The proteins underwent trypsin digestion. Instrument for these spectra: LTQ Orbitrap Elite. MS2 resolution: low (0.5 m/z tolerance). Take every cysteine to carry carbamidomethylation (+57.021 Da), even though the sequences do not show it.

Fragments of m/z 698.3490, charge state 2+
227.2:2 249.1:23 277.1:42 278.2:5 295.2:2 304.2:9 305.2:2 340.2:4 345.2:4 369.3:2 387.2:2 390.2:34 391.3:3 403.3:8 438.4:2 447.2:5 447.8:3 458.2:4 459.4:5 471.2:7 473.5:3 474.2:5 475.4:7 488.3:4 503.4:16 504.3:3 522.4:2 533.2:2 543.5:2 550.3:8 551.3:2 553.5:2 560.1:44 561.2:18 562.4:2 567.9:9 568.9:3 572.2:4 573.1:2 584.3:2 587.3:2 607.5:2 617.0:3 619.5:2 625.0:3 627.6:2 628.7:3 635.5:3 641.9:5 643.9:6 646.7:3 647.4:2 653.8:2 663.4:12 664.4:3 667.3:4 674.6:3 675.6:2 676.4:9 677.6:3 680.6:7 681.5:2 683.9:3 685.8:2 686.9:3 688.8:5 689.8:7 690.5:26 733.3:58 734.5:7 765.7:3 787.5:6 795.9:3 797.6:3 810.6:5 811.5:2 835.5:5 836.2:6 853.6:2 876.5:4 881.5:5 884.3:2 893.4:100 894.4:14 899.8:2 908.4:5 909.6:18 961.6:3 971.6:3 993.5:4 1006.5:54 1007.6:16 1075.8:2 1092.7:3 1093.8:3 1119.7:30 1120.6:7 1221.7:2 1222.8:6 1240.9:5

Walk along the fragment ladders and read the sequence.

The precursor is at m/z 698.3490, its charge is 2+, and its neutral mass is 1394.683 Da.

y series, read from the C-terminus, starting from water plus a proton (19.018):
y2 304.2: +285.2 = a mass that would fit E + R, or V + W
y3 403.3: +99.1 = V
y4 474.2: +70.9 = A
y6 676.4: +202.2 = a mass that would fit A + M, or D + S, or T + T
y7 733.3: +56.9 = G
y8 893.4: +160.1 = C(+57.02)
y9 1006.5: +113.1 = L/I
y10 1119.7: +113.2 = L/I
Last y ion to MH+: 276.0 = a mass that would fit E + F, or E + M(+15.99), or L/I + Y

In the b series, reading runs from the N-terminus and begins at a proton (1.007):
b2 277.1: +276.1 = a mass that would fit E + F, or E + M(+15.99), or L/I + Y
b3 390.2: +113.1 = L/I
b4 503.4: +113.2 = L/I
b5 663.4: +160.0 = C(+57.02)
b7 835.5: +172.1 = a mass that would fit A + T, or D + G
b9 993.5: +158.0 = a mass that would fit A + S, or G + T
b10 1092.7: +99.2 = V
b11 1221.7: +129.0 = E
What is left from the last b ion to MH+ less water: 156.0 = R

b 835.5 plus y 676.4 differs from the neutral mass plus two protons by 115.2 = D
b 835.5 plus y 474.2 differs from the neutral mass plus two protons by 87.0 = S

These singly charged ions give only part of the sequence: [276.1]LLCGDSAVER. L stands for leucine or isoleucine, which have the same mass.

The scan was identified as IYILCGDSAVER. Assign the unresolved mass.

IY weighs 276.147, for the gap of 276.1.
Its calculated mass is 1394.686 Da, and the precursor gives 1394.683.

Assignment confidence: confident, 99%
Fragment matches:
304.2 y2
403.3 y3
474.2 y4
676.4 y6
733.3 y7
893.4 y8
1006.5 y9
1119.7 y10
560.1 y10²⁺
277.1 b2
390.2 b3
503.4 b4
663.4 b5
835.5 b7
993.5 b9
1092.7 b10
1221.7 b11
249.1 a2
475.4 a4
391.3 b3+i
504.3 b4+i
664.4 b5+i
677.6 y6+i
734.5 y7+i
894.4 y8+i
1007.6 y9+i
1120.6 y10+i